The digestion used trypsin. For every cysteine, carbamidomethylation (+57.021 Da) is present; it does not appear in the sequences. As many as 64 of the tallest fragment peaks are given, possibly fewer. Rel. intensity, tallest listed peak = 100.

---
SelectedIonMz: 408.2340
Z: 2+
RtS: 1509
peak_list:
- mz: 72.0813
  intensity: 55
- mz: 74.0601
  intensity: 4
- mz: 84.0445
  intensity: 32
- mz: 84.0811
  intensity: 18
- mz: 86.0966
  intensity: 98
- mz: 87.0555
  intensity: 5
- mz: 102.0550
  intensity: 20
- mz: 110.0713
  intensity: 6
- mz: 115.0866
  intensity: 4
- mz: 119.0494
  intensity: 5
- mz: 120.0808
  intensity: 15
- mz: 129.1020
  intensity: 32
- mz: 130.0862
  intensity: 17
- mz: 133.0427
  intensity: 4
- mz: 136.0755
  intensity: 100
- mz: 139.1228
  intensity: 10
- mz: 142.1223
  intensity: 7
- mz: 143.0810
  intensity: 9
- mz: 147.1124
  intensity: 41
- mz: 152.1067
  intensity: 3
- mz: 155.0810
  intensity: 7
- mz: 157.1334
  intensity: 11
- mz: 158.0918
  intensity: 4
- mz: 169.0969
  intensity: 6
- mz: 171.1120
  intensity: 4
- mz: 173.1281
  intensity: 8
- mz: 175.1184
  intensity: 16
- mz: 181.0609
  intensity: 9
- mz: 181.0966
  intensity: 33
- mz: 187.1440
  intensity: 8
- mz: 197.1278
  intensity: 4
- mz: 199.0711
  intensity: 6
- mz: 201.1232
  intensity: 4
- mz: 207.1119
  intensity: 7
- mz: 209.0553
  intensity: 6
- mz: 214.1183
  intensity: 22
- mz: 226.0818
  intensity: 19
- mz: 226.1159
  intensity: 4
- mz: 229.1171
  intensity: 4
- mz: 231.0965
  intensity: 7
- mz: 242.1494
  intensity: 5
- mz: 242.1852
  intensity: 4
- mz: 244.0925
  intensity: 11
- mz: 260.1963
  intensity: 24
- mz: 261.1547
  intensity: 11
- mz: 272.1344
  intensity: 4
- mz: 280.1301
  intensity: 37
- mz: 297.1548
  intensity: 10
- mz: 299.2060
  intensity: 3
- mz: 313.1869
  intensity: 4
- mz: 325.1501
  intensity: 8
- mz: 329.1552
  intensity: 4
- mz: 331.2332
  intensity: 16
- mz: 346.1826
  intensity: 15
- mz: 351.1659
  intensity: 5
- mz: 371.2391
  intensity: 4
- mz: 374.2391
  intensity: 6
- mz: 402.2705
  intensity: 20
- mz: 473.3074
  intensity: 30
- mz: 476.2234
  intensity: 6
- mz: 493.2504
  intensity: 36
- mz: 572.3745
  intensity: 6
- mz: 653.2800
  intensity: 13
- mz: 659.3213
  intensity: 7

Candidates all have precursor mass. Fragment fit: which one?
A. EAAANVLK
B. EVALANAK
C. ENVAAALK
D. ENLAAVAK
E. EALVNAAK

Chosen: C (ENVAAALK). Matched fragment ions of the b and y series: 3 for A, 2 for B, 7 for C, 3 for D and 1 for E.

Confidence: near certain
Matched peaks: 72.08 = imm. V, 84.04 = imm. E-H2O, 84.08 = imm. K-NH3, 86.10 = imm. L/I, 87.06 = imm. N, 102.06 = a1, 129.10 = y1-H2O, 130.09 = y1-NH3, 147.11 = y1, 214.12 = AAA internal, 226.08 = b2-H2O, 242.15 = VAA internal, 242.19 = y2-H2O, 244.09 = b2, 260.20 = y2, 313.19 = VAAA internal, 325.15 = b3-H2O, 331.23 = y3, 402.27 = y4, 473.31 = y5, 572.37 = y6